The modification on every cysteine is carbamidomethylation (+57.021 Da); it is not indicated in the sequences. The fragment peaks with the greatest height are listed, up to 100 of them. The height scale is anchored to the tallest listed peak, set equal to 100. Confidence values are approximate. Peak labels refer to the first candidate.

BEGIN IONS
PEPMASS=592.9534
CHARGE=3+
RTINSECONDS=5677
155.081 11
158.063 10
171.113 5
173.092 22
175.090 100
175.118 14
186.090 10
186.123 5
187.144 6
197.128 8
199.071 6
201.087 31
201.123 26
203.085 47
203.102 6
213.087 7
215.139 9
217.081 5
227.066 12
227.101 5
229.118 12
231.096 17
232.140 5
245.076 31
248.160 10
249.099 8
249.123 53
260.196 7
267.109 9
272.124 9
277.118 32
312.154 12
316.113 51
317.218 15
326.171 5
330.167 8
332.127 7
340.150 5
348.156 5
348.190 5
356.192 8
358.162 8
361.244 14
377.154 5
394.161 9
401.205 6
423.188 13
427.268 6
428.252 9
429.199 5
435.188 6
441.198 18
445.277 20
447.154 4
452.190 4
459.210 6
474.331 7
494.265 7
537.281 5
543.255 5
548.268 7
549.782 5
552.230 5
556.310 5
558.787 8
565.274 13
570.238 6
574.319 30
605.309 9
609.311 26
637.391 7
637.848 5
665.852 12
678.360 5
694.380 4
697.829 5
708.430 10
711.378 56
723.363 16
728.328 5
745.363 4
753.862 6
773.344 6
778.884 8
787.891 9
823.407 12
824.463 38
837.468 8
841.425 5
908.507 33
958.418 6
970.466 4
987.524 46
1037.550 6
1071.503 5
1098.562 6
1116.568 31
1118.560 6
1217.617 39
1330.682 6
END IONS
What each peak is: 260.196 y2+, 317.218 y3+, 445.277 y4+, 574.319 y5+, 711.378 y6+, 356.192 y6++, 824.463 y7+, 987.524 y8+, 494.265 y8++, 1116.568 y9+, 558.787 y9++, 1217.617 y10+, 609.311 y10++, 665.852 y11++, 723.363 y12++, 787.891 y13++, 823.407 y14++, 203.085 b2+, 332.127 b3+, 447.154 b4+, 427.268 y4-H2O+, 428.252 y4-NH3+, 556.310 y5-H2O+, 1098.562 y9-H2O+, 549.782 y9-H2O++, 778.884 y13-H2O++, 175.090 a2+, 171.113 GI internal, 173.092 AE-CO internal, 187.144 LT-CO internal, 197.128 LT-H2O internal, 201.087 AE internal, 201.123 DL-CO internal, 203.102 TE-CO internal, 213.087 TE-H2O internal, 215.139 LT internal, 217.081 ED-CO internal, 227.066 ED-H2O internal, 229.118 DL internal, 231.096 TE internal, 245.076 ED internal, 249.099 HE-H2O internal, 267.109 HE internal, 312.154 DLT-H2O internal, 316.113 AED internal, 330.167 DLT internal, 340.150 EDL-H2O internal, 358.162 EDL internal, 394.161 TEY internal, 429.199 AEDL internal, 452.190 HEQG internal, 459.210 EDLT internal, 543.255 EYLH internal
Leading candidate: MAEDLTEYLHEQGIK
Est. probability: 0.99
PTMs: none | Elemental formula: C77H121N19O27S | Share of listed intensity explained: 68% | Bonds covered: 13 of 14 | Protein match: UvrABC system protein B (uvrB, Q5LVZ9) | Residues: 485-499 | Observed mass: 1775.838 Da | Order not fixed by the main ion series: I14-K15

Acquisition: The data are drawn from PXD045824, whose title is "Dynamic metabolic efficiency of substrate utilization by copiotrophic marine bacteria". The study's record names Alteromonas macleodii and Ruegeria pomeroyi DSS-3. Sample conditions: strain: DSS-3; material: cells; medium: glucose + acetate. The proteins underwent trypsin digestion. What were the spectra measured on? Orbitrap Fusion.